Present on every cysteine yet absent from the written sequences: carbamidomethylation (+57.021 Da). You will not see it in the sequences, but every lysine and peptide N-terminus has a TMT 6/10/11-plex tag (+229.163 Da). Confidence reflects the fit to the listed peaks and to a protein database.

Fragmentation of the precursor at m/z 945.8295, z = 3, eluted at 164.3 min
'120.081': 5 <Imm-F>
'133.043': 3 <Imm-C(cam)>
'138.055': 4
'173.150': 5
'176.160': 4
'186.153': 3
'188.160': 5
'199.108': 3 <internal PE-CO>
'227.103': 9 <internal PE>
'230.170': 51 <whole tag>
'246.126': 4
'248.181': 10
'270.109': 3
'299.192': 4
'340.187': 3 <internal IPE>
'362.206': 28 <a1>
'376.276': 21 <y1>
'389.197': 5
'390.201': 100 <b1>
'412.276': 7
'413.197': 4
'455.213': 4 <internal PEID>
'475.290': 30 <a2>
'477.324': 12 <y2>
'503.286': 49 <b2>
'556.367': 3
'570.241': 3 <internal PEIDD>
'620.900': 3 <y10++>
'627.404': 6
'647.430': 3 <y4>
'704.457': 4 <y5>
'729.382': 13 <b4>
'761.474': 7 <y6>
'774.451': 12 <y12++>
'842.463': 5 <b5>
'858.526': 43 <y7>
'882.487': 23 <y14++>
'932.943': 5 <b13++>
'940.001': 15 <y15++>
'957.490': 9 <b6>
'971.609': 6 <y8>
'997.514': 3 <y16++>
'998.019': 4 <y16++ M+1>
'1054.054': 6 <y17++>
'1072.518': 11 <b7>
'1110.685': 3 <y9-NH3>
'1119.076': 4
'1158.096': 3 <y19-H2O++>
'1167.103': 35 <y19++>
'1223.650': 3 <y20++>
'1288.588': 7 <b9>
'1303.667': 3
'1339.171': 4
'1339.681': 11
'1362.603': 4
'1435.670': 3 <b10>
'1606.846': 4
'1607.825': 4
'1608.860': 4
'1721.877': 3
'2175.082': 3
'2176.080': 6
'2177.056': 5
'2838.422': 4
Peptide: CIPEIDDSEFCIRIPGGGITK 99%
Intensity explained: 81%
Bonds covered: 16 of 20
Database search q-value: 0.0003
Organism: Homo sapiens
Observed mass: 2834.467 Da
Residues whose order the peaks leave open: P3-E4, S8-E9, I12-R13, G18-I19

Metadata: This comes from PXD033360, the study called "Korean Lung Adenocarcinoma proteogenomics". Sample from Homo sapiens. Sample details: material: lung tissue; clinical group: never-smoker lung adenocarcinoma without EGFR or ALK alteration; extract: tryptic peptides, high-pH reversed-phase fraction, global proteome; fraction: 20. Digestion: trypsin. How were the spectra acquired? On Q Exactive, using HCD.